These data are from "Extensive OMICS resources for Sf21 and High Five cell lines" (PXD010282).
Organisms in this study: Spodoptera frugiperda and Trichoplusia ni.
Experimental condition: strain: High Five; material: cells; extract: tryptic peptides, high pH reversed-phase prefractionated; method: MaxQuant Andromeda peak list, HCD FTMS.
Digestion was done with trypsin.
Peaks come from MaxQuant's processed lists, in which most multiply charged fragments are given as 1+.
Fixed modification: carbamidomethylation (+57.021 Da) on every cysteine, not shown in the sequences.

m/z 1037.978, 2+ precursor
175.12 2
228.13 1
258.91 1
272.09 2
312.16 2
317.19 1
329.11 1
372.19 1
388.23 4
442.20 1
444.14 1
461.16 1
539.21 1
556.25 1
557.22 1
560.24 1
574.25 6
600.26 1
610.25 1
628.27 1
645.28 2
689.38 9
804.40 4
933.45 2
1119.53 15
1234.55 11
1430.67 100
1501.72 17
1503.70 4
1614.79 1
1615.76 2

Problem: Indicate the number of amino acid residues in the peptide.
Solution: Residues: 20.

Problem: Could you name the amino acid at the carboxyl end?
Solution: Arginine (R)

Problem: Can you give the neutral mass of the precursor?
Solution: The neutral mass is 2073.941 Da, from (m/z − 1.00728) × 2.

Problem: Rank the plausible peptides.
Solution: {"DSSGNLAPVDWEDAMVAAAR": "firm"}

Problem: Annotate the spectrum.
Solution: 175.12 is y1, 228.13 is int. NL, 272.09 is b3-H2O, 312.16 is int. PVD, 317.19 is y3, 329.11 is b4-H2O, 372.19 is int. SGNL, 388.23 is y4, 444.14 is b5-NH3, 461.16 is b5, 556.25 is b6-H2O, 557.22 is b6-NH3, 574.25 is b6, 645.28 is b7, 689.38 is y7, 804.40 is y8, 933.45 is y9, 1119.53 is y10, 1234.55 is y11, 1430.67 is y13, 1501.72 is y14, 1614.79 is y15